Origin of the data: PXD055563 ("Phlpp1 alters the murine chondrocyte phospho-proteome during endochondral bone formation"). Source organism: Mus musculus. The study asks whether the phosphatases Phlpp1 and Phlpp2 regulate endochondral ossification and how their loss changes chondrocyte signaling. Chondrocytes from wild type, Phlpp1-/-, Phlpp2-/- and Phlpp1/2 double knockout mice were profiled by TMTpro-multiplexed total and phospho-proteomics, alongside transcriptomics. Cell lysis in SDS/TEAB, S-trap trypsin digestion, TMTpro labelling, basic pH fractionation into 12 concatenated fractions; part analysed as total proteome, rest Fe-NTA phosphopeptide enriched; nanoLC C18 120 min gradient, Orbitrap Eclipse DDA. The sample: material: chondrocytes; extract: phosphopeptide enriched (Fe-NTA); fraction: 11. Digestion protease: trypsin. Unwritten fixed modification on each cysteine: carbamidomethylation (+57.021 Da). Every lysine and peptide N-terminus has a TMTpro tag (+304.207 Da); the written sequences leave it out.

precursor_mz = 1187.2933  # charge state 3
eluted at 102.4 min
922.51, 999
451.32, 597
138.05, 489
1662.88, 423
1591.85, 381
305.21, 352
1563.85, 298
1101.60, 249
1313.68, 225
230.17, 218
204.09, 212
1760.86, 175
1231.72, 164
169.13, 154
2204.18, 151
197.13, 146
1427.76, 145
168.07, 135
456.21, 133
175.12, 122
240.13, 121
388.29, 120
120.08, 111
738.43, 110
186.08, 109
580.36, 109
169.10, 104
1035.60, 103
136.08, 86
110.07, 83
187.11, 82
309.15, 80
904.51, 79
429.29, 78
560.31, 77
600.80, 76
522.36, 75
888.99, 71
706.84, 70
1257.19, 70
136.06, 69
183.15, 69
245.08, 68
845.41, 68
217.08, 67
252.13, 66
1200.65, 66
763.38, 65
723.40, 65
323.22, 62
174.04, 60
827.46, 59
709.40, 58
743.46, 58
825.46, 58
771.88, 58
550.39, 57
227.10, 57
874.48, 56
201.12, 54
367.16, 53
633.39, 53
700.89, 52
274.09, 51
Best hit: RRGSGSVDET(ph)LFALPAASEPVIPSSAEK
How sure: 55%
Also possible: RRGSGS(ph)VDETLFALPAASEPVIPSSAEK - 15%; RRGS(ph)GSVDETLFALPAASEPVIPSSAEK - 15%
The peaks do not settle the modification site.
Organism: Mus musculus
Fragment assignments, assuming the first: y1 (451.32), y2 (580.36), y4 (738.43), y5 (825.46), y6 (922.51), y7 (1035.60), y9 (1231.72), b8++ (560.31), b11++ (771.88), b12++ (845.41), b13 (1760.86), y3-H2O (633.39), y6-H2O (904.51), b4-H2O (743.46), b8-H2O (1101.60), b12-H3PO4 (1591.85), b13-H3PO4 (1662.88), internal PA (169.10), internal PV-CO (169.13), internal SV (187.11), internal PV (197.13), internal SE (217.08), internal EP (227.10), internal PAA (240.13), internal DE (245.08), internal PAASE (456.21), imm(F) (120.08), tag ion (305.21)